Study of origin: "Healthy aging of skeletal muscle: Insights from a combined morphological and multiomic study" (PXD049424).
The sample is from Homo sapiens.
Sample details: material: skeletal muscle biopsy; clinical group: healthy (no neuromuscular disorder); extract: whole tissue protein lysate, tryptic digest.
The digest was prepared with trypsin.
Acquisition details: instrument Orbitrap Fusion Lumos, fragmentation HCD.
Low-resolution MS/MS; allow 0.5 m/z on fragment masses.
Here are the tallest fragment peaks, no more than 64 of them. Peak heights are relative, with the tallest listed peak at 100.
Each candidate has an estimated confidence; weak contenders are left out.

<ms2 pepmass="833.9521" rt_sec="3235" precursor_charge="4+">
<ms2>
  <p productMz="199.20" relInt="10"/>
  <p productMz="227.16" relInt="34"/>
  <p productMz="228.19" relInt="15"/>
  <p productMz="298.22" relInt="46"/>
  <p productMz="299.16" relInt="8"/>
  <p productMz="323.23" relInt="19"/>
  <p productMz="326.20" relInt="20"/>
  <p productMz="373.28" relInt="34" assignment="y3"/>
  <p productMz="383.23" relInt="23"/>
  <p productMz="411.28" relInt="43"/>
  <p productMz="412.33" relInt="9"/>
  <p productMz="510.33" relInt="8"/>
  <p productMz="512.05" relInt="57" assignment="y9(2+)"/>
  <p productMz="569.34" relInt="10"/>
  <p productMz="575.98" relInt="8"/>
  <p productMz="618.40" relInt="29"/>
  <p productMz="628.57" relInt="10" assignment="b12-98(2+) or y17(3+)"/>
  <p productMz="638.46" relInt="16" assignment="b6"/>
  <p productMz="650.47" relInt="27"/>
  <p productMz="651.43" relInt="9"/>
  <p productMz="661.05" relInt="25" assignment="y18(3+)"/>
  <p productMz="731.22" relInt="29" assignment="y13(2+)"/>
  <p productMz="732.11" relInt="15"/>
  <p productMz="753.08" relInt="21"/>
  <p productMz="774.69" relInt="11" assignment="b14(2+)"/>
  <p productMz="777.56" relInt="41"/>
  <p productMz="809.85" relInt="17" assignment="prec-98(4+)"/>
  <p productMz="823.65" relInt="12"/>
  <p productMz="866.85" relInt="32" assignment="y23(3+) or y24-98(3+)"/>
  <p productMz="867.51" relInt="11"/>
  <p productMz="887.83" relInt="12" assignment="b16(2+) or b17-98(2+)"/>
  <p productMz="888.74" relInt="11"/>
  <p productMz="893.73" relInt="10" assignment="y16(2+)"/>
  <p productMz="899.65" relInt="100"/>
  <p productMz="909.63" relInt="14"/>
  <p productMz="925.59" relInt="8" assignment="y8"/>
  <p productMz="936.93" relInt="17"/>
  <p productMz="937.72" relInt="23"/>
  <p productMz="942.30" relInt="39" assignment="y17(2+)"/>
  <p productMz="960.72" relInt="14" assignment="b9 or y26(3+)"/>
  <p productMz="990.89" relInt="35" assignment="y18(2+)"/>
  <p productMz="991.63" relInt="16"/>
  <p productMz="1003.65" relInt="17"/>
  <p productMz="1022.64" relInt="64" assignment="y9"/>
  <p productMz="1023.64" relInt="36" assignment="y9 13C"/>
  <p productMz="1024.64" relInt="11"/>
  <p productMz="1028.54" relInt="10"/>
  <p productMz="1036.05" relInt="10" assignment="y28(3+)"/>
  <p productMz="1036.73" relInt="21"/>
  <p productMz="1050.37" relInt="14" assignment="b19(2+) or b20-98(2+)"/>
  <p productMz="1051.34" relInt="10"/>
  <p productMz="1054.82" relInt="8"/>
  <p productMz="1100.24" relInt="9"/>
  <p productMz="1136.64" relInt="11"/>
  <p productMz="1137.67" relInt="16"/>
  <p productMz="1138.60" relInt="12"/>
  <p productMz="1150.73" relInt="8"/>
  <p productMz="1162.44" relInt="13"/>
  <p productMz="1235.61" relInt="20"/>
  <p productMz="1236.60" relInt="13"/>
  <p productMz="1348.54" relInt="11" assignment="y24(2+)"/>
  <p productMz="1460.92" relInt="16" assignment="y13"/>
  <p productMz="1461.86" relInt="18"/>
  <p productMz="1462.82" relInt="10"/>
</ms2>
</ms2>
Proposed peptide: KVPEAIPPKPES[Phospho]PPPEVPEVLPPKEVVPEK
Confidence: probable
Mods: phosphorylation on S12
Calculated mass: 3331.7720 Da
Precursor mass error: +2.2 ppm
Share of listed intensity explained: 38%
Backbone bonds with an ion: 9 of 29
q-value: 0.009
Protein's organism: Homo sapiens